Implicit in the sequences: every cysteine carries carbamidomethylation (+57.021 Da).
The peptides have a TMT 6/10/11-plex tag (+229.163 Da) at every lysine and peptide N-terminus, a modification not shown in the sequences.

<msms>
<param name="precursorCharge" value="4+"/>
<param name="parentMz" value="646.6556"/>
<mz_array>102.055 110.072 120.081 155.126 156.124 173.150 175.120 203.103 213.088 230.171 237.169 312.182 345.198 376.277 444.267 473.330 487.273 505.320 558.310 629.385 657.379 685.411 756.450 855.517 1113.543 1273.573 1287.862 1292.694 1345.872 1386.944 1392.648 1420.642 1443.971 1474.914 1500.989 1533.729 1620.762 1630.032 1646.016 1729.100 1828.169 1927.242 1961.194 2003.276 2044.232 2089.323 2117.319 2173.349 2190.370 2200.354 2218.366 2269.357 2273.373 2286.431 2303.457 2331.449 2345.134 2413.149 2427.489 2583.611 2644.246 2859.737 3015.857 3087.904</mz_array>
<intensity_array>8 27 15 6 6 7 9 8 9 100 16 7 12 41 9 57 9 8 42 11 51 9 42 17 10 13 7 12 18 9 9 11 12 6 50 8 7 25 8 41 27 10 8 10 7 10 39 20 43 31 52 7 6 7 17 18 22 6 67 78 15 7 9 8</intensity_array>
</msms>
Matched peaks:
376.277	y1
1386.944	y6
1443.971	y7
1500.989	y8
1630.032	y9
1729.100	y10
1828.169	y11
1927.242	y12
345.198	b1
444.267	b2
558.310	b3
657.379	b4
756.450	b5
855.517	b6
629.385	a4
2583.611	p
102.055	imm E
230.171	cleaved tag
Candidate peptides:
  DVNVVVVEGGPKAQKK, 99%
Theoretical neutral mass: 2582.5931 Da; Error: +0.1 ppm; Explained intensity: 45%; Bond coverage: 11 of 15; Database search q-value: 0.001; Source protein: U4/U6 small nuclear ribonucleoprotein Prp3 (PRPF3, O43395); Residues: 578-593; Species: Homo sapiens; Observed mass: 2582.593 Da

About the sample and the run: Source species: Homo sapiens. Sample conditions: strain: iPSC line with NKX2-1 GFP and SFTPC tdTomato reporters; material: iPSC-derived alveolar epithelial type 2 cells; genotype: doxycycline-inducible KRAS G12D in AAVS1; extract: whole proteome; tmt mix: doxycycline vs vehicle. The protease here was trypsin. Analysis was carried out on Q Exactive HF-X. Fragment m/z values are singly charged equivalents where a charge could be assigned, and as recorded otherwise.